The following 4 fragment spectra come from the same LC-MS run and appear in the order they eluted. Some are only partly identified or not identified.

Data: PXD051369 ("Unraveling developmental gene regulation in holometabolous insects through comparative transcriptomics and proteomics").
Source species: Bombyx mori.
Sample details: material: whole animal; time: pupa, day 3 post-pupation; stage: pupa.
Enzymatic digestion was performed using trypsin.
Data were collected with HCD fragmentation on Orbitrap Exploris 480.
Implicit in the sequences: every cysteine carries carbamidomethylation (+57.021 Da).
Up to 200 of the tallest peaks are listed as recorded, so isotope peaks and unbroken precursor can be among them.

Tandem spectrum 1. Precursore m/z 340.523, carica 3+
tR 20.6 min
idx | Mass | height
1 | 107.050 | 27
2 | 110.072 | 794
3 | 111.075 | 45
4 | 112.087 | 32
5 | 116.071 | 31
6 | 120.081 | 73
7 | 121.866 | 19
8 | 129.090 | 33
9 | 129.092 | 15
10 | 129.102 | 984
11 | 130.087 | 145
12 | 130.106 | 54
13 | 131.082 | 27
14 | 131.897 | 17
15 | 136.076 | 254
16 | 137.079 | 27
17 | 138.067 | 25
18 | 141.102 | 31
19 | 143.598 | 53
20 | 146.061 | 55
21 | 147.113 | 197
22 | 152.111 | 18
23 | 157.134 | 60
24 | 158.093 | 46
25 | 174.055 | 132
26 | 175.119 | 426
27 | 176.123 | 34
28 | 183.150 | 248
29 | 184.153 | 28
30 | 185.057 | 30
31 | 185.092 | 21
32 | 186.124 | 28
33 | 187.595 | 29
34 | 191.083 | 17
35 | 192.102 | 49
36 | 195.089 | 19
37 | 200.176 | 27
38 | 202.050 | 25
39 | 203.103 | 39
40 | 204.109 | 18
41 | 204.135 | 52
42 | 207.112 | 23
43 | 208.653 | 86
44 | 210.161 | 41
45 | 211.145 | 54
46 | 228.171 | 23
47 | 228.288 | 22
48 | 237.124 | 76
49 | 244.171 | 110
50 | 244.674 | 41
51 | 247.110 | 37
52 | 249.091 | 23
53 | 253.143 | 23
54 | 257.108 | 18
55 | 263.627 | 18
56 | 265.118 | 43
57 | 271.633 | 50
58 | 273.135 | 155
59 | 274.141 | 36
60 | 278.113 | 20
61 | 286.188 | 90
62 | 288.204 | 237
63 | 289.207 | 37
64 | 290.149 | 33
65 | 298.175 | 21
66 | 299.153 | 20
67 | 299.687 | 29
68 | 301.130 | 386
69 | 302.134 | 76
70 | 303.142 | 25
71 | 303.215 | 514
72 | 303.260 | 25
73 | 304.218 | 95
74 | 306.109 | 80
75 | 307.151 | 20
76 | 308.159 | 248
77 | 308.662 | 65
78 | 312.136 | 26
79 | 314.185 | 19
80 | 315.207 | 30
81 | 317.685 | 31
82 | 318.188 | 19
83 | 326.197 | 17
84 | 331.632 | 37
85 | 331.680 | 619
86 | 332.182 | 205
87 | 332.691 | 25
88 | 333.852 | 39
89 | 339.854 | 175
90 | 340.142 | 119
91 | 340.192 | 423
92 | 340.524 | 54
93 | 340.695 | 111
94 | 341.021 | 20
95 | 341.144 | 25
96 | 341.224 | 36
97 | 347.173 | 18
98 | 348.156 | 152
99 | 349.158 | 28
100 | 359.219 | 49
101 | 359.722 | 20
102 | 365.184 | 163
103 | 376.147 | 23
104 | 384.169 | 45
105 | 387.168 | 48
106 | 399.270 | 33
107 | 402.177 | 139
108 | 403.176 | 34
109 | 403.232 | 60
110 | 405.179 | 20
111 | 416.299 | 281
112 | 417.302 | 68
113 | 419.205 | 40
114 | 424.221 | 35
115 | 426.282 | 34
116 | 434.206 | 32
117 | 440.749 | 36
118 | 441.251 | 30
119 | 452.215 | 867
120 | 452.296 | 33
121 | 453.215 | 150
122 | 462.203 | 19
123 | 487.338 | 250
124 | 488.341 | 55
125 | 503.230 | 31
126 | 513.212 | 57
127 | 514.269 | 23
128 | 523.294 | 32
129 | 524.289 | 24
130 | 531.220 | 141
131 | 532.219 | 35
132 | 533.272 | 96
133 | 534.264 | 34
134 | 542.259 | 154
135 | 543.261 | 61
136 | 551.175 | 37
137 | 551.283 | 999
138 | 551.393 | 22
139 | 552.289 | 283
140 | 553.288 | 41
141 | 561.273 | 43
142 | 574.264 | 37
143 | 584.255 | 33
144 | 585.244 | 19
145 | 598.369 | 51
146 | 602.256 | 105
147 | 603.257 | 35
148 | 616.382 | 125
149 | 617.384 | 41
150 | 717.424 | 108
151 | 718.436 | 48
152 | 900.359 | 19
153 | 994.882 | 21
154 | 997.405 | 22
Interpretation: unknown
A peptide near this m/z would explain some peaks: HYTEAIKR (3+), giving y1 at 175.119 | b2 at 301.130 | y2 at 303.215 | b3 at 402.177 | y3 at 416.299 | y4 at 487.338 | b4 at 531.220 | b5 at 602.256 | y5 at 616.382 | y6 at 717.424

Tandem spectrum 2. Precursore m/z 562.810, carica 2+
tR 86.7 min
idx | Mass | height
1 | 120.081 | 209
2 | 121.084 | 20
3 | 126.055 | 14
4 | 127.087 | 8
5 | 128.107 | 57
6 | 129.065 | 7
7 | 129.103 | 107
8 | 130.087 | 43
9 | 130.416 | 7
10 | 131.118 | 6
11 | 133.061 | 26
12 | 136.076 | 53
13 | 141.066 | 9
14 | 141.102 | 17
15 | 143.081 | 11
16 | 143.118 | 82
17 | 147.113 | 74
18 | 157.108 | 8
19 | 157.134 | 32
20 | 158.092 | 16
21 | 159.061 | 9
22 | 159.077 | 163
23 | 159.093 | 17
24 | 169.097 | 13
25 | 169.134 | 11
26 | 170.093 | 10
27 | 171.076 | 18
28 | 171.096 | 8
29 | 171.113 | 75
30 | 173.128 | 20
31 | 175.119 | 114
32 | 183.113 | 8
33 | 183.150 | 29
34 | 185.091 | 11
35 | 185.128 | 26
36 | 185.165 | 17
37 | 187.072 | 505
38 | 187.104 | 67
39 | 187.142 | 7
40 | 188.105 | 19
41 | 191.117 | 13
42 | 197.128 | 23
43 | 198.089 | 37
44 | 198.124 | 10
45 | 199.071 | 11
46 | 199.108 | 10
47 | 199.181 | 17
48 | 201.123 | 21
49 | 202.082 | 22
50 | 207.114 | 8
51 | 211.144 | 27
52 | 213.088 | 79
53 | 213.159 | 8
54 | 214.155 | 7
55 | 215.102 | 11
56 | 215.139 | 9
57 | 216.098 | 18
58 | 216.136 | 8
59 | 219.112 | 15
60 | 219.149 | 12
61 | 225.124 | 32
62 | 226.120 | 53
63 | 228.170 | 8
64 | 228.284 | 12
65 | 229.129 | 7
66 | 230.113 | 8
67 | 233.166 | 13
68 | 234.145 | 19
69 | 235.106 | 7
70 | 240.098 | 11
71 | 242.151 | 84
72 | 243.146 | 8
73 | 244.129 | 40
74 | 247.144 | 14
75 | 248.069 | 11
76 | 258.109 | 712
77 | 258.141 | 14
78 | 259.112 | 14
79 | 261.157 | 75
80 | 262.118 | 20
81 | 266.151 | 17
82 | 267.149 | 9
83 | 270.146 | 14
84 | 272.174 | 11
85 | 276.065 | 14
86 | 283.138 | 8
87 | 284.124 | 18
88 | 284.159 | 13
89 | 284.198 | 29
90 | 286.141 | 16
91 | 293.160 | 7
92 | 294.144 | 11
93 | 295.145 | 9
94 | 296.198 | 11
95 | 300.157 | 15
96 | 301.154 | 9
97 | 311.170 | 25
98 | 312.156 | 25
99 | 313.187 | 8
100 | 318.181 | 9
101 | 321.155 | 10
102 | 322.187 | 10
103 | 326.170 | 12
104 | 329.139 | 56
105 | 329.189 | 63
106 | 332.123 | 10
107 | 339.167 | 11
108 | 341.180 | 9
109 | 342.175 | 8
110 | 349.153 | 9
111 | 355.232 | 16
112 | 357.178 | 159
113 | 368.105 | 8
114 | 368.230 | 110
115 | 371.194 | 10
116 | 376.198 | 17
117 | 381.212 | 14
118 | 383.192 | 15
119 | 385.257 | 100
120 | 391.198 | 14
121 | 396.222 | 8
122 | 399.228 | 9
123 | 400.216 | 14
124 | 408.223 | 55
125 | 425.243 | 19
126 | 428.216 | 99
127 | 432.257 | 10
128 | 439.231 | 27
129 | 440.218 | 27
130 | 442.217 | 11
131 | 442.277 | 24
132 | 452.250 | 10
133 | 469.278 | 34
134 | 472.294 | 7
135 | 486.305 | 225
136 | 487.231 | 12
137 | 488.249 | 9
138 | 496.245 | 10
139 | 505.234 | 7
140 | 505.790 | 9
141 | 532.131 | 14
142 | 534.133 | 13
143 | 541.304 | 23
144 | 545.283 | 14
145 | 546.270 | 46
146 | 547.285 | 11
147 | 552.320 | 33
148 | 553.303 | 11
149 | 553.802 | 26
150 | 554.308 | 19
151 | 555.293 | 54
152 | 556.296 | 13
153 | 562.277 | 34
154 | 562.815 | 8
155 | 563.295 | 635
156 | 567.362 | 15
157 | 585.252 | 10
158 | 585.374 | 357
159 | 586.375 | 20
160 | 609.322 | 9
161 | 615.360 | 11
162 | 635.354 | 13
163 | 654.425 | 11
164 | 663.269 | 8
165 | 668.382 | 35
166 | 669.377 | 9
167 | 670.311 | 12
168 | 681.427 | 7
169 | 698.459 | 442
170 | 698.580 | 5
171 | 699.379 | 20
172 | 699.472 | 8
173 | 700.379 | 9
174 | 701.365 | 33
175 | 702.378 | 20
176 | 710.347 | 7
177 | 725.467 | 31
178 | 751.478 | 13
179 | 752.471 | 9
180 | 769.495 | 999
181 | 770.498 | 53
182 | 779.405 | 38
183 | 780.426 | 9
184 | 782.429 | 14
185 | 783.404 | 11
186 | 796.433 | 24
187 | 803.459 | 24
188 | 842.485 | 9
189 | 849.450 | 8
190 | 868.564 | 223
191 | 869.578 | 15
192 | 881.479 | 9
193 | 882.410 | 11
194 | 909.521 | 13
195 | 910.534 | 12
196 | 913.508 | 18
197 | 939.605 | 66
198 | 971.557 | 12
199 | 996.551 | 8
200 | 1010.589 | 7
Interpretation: QSIQLFFNK
Certainty: fairly high, 90%
Marked peaks: y1 at 147.113 | y2 at 261.157 | y3 at 408.223 | y4 at 555.293 | y5 at 668.382 | y6 at 796.433 | y7 at 909.521 | y8 at 996.551 | b2 at 216.098 | b3 at 329.189 | y1-H2O at 129.103 | y1-NH3 at 130.087 | y2-H2O at 243.146 | y2-NH3 at 244.129 | y3-NH3 at 391.198 | y6-NH3 at 779.405 | b2-H2O at 198.089 | b2-NH3 at 199.071 | b3-H2O at 311.170 | b3-NH3 at 312.156 | b4-H2O at 439.231 | b4-NH3 at 440.218 | b5-H2O at 552.320 | b5-NH3 at 553.303 | b6-H2O at 699.379 | a2 at 188.105 | prec-H2O++ at 553.802 | immonium F at 120.081 | immonium F 13C at 121.084 | prec-H2O++ 13C at 554.308 | y4 13C at 556.296 | b6-H2O 13C at 700.379
Further peaks fit a co-eluting peptide: DAAVALVTPLR (2+), giving y1 at 175.119 | b2 at 187.072 | b3 at 258.109 | b4 at 357.178 | y3 at 385.257 | b5 at 428.216 | y4 at 486.305 | y5 at 585.374 | y6 at 698.459 | y7 at 769.495 | y8 at 868.564 | y9 at 939.605

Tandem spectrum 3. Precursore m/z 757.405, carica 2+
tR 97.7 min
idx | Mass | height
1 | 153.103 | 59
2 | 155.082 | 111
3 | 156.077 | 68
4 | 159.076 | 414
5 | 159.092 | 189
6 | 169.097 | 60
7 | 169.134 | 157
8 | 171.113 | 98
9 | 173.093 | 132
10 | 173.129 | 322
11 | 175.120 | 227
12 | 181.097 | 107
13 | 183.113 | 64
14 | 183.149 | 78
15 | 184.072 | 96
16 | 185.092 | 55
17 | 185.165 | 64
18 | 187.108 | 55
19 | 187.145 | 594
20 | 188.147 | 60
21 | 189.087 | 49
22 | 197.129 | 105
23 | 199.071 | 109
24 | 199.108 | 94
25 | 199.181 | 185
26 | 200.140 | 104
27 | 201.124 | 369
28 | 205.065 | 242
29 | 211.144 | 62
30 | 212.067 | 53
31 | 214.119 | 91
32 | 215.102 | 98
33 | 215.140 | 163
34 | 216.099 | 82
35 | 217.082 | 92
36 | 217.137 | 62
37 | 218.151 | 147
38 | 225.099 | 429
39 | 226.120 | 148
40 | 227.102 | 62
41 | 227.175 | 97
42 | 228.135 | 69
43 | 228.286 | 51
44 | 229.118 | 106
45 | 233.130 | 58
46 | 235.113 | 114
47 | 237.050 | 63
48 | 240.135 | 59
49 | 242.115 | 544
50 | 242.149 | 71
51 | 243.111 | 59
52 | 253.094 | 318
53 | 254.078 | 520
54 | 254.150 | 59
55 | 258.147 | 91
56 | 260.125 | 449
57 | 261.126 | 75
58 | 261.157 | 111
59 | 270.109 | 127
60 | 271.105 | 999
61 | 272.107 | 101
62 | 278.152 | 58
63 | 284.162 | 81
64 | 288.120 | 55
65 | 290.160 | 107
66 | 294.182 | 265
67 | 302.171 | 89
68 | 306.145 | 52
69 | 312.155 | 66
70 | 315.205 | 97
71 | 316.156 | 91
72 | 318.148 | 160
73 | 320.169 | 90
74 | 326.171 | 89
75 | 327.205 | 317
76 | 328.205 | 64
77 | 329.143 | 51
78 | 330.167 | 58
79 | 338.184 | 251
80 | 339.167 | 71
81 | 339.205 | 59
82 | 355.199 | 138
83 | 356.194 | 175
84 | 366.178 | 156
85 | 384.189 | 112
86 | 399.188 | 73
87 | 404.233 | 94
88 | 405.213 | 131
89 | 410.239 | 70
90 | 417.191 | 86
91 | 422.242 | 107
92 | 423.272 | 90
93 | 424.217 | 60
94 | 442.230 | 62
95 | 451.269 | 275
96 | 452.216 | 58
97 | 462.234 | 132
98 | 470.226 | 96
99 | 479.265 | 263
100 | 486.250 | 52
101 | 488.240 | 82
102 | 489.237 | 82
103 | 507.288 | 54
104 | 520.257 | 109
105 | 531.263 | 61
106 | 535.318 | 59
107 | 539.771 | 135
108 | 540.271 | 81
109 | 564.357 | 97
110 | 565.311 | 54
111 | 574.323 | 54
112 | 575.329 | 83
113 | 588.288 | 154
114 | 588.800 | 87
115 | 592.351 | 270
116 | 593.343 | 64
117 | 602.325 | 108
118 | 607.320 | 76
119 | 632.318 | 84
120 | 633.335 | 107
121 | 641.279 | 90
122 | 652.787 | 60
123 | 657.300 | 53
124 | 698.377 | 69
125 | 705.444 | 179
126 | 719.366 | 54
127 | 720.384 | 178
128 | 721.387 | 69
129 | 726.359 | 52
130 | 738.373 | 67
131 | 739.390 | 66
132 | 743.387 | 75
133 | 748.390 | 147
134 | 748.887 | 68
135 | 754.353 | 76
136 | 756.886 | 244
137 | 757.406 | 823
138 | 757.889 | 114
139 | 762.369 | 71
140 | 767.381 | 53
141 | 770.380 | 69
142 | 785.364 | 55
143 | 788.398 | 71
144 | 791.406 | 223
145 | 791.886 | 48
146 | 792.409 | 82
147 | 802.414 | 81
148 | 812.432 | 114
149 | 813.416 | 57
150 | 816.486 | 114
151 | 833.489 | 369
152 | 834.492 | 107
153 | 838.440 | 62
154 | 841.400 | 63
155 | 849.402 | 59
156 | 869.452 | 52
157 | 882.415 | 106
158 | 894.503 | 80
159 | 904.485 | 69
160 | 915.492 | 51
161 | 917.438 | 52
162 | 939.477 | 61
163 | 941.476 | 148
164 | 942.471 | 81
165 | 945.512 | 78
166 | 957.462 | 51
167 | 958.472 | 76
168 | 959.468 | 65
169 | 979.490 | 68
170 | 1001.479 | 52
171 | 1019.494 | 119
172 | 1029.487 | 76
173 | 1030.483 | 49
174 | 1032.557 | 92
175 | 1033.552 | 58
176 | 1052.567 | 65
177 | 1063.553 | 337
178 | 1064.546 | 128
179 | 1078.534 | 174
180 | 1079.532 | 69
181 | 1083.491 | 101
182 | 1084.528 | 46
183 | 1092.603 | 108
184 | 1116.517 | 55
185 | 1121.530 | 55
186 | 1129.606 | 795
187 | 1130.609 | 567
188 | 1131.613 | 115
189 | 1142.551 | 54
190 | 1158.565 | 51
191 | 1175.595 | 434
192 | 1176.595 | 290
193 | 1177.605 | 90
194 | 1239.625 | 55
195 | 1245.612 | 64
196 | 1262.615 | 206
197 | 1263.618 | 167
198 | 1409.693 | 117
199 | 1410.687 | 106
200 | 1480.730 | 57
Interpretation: HSLIPEVYLWEK
Certainty: low, 45%
Marked peaks: y3 at 462.234 | y8 at 1063.553 | b2 at 225.099 | b3 at 338.184 | b4 at 451.269 | y2-H2O at 258.147 | a4 at 423.272 | prec++ at 757.406 | immonium W at 159.092
Further peaks fit a co-eluting peptide: SATISLDTAFSPHENYLQFK (3+), giving b2 at 159.076 | b3 at 260.125 | y2 at 294.182 | y3 at 422.242 | y6 at 812.432 | y7 at 941.476 | y8 at 1078.534 | y9 at 1175.595 | y10 at 1262.615 | y11 at 1409.693 | y12 at 1480.730

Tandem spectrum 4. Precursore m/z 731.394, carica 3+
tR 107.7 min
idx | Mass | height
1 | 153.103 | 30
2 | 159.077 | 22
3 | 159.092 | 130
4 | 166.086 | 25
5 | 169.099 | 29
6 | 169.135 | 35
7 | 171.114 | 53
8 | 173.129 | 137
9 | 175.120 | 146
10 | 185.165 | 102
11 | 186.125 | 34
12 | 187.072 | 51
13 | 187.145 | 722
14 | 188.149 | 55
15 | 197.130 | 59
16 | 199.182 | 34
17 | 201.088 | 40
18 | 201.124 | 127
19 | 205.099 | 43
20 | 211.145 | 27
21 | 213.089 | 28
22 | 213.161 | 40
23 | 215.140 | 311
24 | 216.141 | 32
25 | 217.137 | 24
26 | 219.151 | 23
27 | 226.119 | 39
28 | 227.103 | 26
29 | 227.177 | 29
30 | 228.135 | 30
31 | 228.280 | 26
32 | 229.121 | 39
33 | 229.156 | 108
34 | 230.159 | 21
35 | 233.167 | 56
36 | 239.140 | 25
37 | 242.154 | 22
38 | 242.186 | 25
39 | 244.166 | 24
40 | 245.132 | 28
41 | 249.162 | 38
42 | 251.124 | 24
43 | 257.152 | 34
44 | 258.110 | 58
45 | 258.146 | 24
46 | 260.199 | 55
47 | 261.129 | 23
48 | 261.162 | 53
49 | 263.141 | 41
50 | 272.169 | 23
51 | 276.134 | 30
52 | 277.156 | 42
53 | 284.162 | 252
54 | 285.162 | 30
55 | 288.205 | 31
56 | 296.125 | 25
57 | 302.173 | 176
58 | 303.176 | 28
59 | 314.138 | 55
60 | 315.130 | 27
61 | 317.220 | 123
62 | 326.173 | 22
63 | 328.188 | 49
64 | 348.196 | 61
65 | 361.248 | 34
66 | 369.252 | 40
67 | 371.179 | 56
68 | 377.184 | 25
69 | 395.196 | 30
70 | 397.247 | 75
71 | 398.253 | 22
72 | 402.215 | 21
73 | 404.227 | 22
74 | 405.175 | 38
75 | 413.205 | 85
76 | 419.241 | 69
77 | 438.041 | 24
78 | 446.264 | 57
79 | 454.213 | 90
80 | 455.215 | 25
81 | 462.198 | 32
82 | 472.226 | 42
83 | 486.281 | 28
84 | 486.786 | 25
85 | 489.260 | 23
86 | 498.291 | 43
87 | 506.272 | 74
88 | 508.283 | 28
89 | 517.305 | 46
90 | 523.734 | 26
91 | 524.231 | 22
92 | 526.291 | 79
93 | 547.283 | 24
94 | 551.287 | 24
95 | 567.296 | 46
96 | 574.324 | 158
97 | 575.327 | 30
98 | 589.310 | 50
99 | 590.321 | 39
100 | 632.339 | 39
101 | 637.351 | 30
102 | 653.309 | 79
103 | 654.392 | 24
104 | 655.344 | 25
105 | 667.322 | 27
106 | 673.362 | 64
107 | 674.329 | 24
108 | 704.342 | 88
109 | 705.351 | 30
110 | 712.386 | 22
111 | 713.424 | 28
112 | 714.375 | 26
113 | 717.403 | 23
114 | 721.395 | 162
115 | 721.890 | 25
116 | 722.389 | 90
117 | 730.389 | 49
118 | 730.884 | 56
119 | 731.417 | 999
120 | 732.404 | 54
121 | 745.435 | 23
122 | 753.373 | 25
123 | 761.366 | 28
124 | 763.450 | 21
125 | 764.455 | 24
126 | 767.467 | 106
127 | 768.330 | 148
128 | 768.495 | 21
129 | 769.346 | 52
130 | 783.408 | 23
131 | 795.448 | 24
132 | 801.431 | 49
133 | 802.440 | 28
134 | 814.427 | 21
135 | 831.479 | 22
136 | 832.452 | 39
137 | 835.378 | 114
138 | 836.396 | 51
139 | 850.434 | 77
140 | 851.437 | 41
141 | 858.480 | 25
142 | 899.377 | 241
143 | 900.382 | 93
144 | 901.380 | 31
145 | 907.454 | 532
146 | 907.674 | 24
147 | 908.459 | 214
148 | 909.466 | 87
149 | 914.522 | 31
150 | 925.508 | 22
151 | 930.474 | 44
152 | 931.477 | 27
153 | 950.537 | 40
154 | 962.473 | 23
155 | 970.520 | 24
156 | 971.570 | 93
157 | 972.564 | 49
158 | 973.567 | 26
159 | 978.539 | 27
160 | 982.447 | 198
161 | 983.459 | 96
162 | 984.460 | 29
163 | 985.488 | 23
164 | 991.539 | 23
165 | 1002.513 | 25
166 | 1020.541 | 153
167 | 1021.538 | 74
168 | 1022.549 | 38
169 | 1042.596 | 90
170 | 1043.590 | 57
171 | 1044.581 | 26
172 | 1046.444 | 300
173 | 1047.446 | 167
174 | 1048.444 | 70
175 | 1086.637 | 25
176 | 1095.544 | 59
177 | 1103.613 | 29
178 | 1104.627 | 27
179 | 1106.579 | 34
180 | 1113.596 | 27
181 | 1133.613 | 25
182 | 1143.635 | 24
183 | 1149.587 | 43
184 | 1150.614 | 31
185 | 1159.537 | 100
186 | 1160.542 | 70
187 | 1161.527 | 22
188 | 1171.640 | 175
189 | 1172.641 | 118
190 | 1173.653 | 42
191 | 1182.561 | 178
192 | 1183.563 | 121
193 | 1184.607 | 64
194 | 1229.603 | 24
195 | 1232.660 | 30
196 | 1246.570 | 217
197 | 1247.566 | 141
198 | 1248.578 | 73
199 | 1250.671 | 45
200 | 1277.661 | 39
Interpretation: unassigned